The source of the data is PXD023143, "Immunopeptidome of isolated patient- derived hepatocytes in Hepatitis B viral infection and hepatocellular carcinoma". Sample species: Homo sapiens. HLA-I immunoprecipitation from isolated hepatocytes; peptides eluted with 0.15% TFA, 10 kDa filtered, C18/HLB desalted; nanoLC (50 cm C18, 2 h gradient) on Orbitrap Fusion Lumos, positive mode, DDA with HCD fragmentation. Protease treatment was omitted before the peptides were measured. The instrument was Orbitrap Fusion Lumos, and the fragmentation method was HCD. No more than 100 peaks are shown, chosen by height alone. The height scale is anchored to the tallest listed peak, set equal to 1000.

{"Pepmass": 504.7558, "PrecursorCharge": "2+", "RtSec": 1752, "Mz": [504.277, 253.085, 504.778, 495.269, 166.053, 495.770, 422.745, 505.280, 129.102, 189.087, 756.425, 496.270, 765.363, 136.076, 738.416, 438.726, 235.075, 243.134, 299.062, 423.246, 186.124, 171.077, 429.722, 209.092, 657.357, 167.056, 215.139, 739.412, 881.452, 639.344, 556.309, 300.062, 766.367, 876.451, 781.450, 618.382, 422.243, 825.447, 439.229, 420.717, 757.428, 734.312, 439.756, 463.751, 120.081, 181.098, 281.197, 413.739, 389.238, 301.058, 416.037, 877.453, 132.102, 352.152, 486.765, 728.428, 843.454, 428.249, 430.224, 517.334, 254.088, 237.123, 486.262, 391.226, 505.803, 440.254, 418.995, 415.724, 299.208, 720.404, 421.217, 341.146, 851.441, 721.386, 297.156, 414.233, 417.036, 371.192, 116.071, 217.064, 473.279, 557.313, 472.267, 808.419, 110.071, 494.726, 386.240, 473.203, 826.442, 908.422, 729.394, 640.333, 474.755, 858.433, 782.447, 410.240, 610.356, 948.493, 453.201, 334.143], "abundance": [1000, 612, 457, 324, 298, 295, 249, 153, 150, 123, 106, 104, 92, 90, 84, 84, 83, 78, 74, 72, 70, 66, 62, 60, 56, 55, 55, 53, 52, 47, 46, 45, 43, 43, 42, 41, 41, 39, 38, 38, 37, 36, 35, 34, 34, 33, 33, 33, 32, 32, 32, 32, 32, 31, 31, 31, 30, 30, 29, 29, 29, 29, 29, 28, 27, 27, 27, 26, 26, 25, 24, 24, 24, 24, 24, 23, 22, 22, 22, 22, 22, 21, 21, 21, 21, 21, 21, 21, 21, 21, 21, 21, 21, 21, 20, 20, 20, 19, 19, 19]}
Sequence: GKLEQTVSM(ox)
Conf.: 99%
Lower-ranked matches: -
Mods: oxidation on M9
Formula: C41H73N11O16S
Calculated monoisotopic mass: 1007.4957 Da
Explained intensity: 28%
Bonds covered: 7 of 8
Protein: Peroxynitrite isomerase THAP4 (THAP4, Q8WY91)
Residues: 549-557
Organism: Homo sapiens
Precursor neutral mass: 1007.497 Da
Stretches of unproven order: G1-K2
Matched peaks: 166.053 [y1], 167.056 [y1 iso1], 186.124 [b2], 189.087 [y2-64], 235.075 [y2-18], 253.085 [y2], 254.088 [y2 iso1], 281.197 [b3-18], 299.208 [b3], 334.143 [y3-18], 352.152 [y3], 371.192 [internal LEQ], 410.240 [b4-18], 428.249 [b4], 453.201 [y4], 556.309 [b5], 557.313 [b5 iso1], 639.344 [b6-18], 640.333 [b6-17], 657.357 [b6], 728.428 [a7], 738.416 [b7-18], 756.425 [b7], 757.428 [b7 iso1], 825.447 [b8-18], 843.454 [b8]
Likely co-fragmented peptide: EPYTKKEL, charge 2, m/z 504.27; its peaks: 132.102 [y1], 389.238 [y3], 517.334 [y4], 618.382 [y5], 781.450 [y6], 876.451 [b7]